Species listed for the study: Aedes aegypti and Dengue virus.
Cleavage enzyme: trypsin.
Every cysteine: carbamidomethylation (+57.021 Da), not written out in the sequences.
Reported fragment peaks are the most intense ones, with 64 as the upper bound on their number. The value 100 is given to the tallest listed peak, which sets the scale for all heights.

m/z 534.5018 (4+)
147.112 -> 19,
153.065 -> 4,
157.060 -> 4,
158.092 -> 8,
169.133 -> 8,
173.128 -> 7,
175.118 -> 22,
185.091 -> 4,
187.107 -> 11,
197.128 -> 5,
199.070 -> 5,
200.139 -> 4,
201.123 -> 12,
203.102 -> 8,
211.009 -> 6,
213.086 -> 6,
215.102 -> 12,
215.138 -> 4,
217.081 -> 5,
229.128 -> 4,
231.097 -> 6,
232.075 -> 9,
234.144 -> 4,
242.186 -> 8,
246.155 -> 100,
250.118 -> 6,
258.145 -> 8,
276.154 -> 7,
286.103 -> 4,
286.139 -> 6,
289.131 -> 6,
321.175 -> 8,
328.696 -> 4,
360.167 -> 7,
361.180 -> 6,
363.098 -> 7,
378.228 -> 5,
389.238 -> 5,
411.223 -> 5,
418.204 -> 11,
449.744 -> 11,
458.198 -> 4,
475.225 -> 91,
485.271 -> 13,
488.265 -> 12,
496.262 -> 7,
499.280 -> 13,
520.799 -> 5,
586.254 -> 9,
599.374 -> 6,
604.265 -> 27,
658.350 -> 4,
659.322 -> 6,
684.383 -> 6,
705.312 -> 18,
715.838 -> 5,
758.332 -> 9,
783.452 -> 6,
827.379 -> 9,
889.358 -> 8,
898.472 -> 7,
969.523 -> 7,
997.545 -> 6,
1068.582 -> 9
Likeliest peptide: KACKPVVDVACSDTEGGDAR
Confidence: 99%
Alternatives: none found
Formula: C85H143N27O33S2
Precursor error: -0.1 ppm
Bonds covered: 15 of 19
Residues whose order the peaks leave open: K1-A2, P5-V6, C11-D13
Fragment assignments:
147.112 -> 19 = none,
153.065 -> 4 = none,
157.060 -> 4 = none,
158.092 -> 8 = y1-NH3+,
169.133 -> 8 = internal PV-CO,
173.128 -> 7 = none,
175.118 -> 22 = y1+,
185.091 -> 4 = none,
187.107 -> 11 = internal VD-CO,
197.128 -> 5 = internal PV,
199.070 -> 5 = internal DT-H2O,
200.139 -> 4 = b2+,
201.123 -> 12 = none,
203.102 -> 8 = internal TE-CO,
211.009 -> 6 = none,
213.086 -> 6 = internal TE-H2O,
215.102 -> 12 = internal VD,
215.138 -> 4 = none,
217.081 -> 5 = internal DT,
229.128 -> 4 = y2-NH3+,
231.097 -> 6 = internal TE,
232.075 -> 9 = internal AC,
234.144 -> 4 = none,
242.186 -> 8 = none,
246.155 -> 100 = y2+,
250.118 -> 6 = none,
258.145 -> 8 = none,
276.154 -> 7 = none,
286.103 -> 4 = none,
286.139 -> 6 = internal DVA,
289.131 -> 6 = internal CK,
321.175 -> 8 = none,
328.696 -> 4 = none,
360.167 -> 7 = b3+,
361.180 -> 6 = y3+,
363.098 -> 7 = internal CSD,
378.228 -> 5 = none,
389.238 -> 5 = none,
411.223 -> 5 = internal PVVD,
418.204 -> 11 = y4+,
449.744 -> 11 = b8++,
458.198 -> 4 = y5-NH3+,
475.225 -> 91 = y5+,
485.271 -> 13 = none,
488.265 -> 12 = b4+,
496.262 -> 7 = none,
499.280 -> 13 = b9++,
520.799 -> 5 = none,
586.254 -> 9 = y6-H2O+,
599.374 -> 6 = none,
604.265 -> 27 = y6+,
658.350 -> 4 = none,
659.322 -> 6 = none,
684.383 -> 6 = b6+,
705.312 -> 18 = y7+,
715.838 -> 5 = b13++,
758.332 -> 9 = none,
783.452 -> 6 = b7+,
827.379 -> 9 = none,
889.358 -> 8 = y9-H2O+,
898.472 -> 7 = b8+,
969.523 -> 7 = none,
997.545 -> 6 = b9+,
1068.582 -> 9 = b10+